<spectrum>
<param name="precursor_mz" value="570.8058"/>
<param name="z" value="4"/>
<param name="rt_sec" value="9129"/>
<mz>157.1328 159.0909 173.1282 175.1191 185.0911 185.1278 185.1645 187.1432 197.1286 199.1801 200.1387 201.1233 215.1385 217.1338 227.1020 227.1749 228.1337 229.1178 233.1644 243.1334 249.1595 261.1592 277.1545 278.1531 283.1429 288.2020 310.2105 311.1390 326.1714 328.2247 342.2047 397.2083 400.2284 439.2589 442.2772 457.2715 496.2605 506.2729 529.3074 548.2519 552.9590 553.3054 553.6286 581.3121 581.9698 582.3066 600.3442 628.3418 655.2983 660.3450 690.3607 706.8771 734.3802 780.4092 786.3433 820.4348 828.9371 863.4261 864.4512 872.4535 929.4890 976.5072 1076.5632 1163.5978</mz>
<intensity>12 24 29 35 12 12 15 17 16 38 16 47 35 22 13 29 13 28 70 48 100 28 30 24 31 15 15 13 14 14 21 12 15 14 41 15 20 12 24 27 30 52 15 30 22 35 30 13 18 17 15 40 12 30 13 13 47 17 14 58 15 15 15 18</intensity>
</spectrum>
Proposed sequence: LYFISPFGHGLRPVDVGFMK (confidence 90%)
Monoisotopic mass: 2279.1925 Da; Precursor error: +0.7 ppm; Explained intensity: 28%; Specificity: one end was not made by the enzyme
Identified fragments:
ion	m/z
a2	249.1595
y16 2+	872.4535
y15 2+	828.9371
y13 2+	706.8771
y16 3+ M+1	582.3066
y5	581.3121
b2	277.1545
y14 2+	780.4092
y15 3+	552.9590
y2	278.1531
y16 3+	581.9698

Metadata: The sample originates from Mus musculus. The sample: genotype: wild type. Digestion was done with trypsin. Spectra were acquired by HCD fragmentation; the instrument was Q Exactive Plus.